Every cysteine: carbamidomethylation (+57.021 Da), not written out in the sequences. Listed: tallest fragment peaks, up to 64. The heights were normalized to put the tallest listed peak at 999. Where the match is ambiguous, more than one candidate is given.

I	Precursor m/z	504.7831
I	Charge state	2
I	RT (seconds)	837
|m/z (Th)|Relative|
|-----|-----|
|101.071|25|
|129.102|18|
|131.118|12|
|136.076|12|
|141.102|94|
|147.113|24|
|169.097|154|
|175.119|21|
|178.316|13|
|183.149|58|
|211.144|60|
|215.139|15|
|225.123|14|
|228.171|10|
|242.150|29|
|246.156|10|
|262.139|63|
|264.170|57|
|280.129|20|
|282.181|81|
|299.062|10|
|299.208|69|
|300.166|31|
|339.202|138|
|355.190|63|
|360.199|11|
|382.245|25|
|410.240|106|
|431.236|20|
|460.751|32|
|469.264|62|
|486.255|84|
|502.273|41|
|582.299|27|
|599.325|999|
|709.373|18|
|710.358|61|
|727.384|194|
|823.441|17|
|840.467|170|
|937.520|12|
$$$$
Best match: APLQPAANAR
Reliability: very high
Mods: none | Elemental formula: C43H73N15O13 | Precursor mass error: +0.4 ppm | Intensity explained: 85% | Bonds covered: 9 of 9 | Neutral mass: 1007.552 Da | Order not fixed by the main ion series: none
Marked peaks:
175.119: y1
246.156: y2
360.199: y3
431.236: y4
502.273: y5
599.325: y6
300.166: y6 2+
727.384: y7
840.467: y8
937.520: y9
469.264: y9 2+
169.097: b2
282.181: b3
410.240: b4
582.299: y6-NH3
710.358: y7-NH3
823.441: y8-NH3
460.751: y9-NH3 2+
264.170: b3-H2O
141.102: a2
382.245: a4
183.149: internal PL-CO
211.144: internal PL
242.150: internal LQ
339.202: internal PLQ
101.071: Imm-Q

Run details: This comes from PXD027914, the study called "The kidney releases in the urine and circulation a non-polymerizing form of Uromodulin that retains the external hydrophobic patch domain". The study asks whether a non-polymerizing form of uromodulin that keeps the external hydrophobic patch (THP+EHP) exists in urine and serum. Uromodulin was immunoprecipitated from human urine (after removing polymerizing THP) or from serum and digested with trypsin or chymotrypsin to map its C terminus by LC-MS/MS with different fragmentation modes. Experimental condition: organism: Homo sapiens; method: Orbitrap Fusion Lumos, trypsin digest, EThcD. Proteins were digested with trypsin. The technique used to fragment the peptides was HCD.